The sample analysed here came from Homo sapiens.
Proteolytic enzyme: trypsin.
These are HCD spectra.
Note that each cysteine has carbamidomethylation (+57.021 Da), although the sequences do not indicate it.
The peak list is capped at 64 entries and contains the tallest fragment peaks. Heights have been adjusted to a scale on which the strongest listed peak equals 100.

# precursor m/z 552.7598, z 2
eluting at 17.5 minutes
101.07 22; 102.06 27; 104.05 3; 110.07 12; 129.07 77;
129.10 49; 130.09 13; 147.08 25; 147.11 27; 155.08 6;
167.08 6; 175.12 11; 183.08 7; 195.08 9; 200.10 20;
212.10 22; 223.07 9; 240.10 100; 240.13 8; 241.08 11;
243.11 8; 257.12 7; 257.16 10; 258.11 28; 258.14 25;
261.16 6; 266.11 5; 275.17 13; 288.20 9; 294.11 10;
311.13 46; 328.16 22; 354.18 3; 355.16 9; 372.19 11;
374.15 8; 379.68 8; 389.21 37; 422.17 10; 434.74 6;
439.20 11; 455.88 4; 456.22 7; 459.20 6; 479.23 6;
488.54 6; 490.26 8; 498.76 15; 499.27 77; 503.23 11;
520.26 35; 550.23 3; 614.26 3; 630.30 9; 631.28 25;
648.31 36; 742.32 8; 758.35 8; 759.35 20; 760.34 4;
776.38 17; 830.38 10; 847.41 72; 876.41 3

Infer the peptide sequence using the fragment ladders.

The 2+ precursor at m/z 552.7598 corresponds to a neutral mass of 1103.505 Da.

We read the y series from the C-terminus, starting from water plus a proton (19.018):
y1 147.11: +128.09 = K
y2 275.17: +128.06 = Q
y3 389.21: +114.04 = N
y4 520.26: +131.05 = M
y5 648.31: +128.05 = Q
y6 776.38: +128.07 = Q
y7 847.41: +71.03 = A
What is left from the last y ion to MH+: 257.10 = a gap consistent with A + W, or C(+57.02) + P, or E + Q

From these steps alone: <gap 257.10>AQQMNQK.

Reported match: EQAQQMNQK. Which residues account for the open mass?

The gap of 257.10 is EQ, calculated 257.101.
Its calculated mass is 1103.503 Da, and the precursor gives 1103.505.

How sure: 0.99
Fragment ions:
| m/z | ion |
|---|---|
| 101.07 | imm(Q) |
| 102.06 | a1 |
| 104.05 | imm(M) |
| 129.10 | y1-H2O |
| 130.09 | y1-NH3 |
| 147.11 | y1 |
| 200.10 | internal QA |
| 240.10 | b2-H2O |
| 241.08 | b2-NH3 |
| 243.11 | internal NQ |
| 257.12 | internal QQ |
| 257.16 | y2-H2O |
| 258.11 | b2 |
| 258.14 | y2-NH3 |
| 275.17 | y2 |
| 311.13 | b3-H2O |
| 328.16 | internal QAQ |
| 372.19 | y3-NH3 |
| 374.15 | internal QMN |
| 389.21 | y3 |
| 439.20 | b4-H2O |
| 456.22 | internal QAQQ |
| 459.20 | internal AQQM |
| 503.23 | y4-NH3 |
| 520.26 | y4 |
| 631.28 | y5-NH3 |
| 648.31 | y5 |
| 759.35 | y6-NH3 |
| 776.38 | y6 |
| 830.38 | y7-NH3 |
| 847.41 | y7 |